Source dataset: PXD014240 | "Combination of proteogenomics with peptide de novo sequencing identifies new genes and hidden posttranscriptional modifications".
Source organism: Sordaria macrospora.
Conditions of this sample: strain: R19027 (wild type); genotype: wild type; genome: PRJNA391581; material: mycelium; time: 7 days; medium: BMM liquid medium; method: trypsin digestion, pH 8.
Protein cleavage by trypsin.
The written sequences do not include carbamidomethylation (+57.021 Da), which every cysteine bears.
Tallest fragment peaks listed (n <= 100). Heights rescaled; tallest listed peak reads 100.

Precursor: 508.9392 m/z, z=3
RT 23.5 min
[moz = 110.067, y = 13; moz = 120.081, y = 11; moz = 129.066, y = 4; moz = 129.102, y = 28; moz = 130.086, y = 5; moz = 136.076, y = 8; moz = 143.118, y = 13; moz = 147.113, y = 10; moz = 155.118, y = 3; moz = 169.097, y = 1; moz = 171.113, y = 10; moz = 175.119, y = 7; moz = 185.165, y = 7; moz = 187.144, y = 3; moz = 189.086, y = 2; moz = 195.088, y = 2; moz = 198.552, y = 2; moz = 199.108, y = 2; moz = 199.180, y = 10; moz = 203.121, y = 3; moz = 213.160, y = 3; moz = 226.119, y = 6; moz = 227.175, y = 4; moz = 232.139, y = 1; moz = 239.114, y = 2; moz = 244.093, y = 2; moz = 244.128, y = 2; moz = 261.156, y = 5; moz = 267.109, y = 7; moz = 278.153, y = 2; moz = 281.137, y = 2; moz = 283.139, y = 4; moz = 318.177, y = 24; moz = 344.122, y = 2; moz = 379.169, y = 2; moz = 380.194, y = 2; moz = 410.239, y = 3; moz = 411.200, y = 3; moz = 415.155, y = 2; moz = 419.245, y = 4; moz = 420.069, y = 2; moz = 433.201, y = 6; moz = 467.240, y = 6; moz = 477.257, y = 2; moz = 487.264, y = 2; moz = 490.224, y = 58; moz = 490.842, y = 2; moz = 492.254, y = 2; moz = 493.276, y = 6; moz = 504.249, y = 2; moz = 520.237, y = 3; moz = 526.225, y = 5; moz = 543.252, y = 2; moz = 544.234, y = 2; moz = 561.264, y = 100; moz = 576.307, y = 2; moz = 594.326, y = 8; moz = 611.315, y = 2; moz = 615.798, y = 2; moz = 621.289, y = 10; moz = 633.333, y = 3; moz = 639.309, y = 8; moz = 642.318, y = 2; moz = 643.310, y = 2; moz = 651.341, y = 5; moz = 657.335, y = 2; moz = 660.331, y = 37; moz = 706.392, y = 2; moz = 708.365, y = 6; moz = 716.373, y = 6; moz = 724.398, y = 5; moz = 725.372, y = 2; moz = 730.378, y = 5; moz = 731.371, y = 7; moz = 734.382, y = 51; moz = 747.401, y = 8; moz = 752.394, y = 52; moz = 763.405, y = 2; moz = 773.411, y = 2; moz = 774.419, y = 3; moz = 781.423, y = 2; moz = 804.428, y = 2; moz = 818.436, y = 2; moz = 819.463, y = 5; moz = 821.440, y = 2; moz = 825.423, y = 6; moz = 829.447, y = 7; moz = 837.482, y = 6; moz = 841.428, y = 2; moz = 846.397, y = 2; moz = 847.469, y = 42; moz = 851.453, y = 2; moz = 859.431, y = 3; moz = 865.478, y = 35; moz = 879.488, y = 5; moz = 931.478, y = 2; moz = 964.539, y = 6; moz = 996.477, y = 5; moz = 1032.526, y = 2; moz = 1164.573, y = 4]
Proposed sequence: LLEHTGTIVAGDGNK
Confidence: confident, 99%
Mods: none
Elemental formula: C65H109N19O23
Monoisotopic mass: 1523.7944 Da
Error: +0.9 ppm
Explained intensity: 72%
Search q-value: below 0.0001
Source protein: Tr-type G domain-containing protein (SMACR_06946, A0A8S8ZHU0)
Position in protein: 177-191
Taxon: Sordaria macrospora
Precursor neutral mass: 1523.796 Da
Peak assignments:
* 129.066 = AG internal
* 129.102 = y1-H2O+
* 130.086 = y1-NH3+
* 143.118 = VA-CO internal
* 147.113 = y1+
* 171.113 = VA internal
* 185.165 = IV-CO internal
* 199.180 = a2+
* 213.160 = IV internal
* 227.175 = b2+
* 239.114 = HT internal
* 244.093 = AGD internal
* 244.128 = y2-NH3+
* 261.156 = y2+
* 267.109 = EH internal
* 281.137 = y6++
* 318.177 = y3+
* 344.122 = GDGN internal
* 380.194 = LEH internal
* 433.201 = y4+
* 490.224 = y5+
* 493.276 = b4+
* 543.252 = y6-H2O+
* 544.234 = y6-NH3+
* 561.264 = y6+
* 576.307 = b5-H2O+
* 594.326 = b5+
* 633.333 = b6-H2O+
* 642.318 = y7-H2O+
* 643.310 = y7-NH3+
* 651.341 = b6+
* 660.331 = y7+
* 724.398 = a7+
* 734.382 = b7-H2O+
* 752.394 = b7+
* 773.411 = y8+
* 837.482 = a8+
* 847.469 = b8-H2O+
* 865.478 = b8+
* 931.478 = y10+
* 964.539 = b9+
* 1032.526 = y11+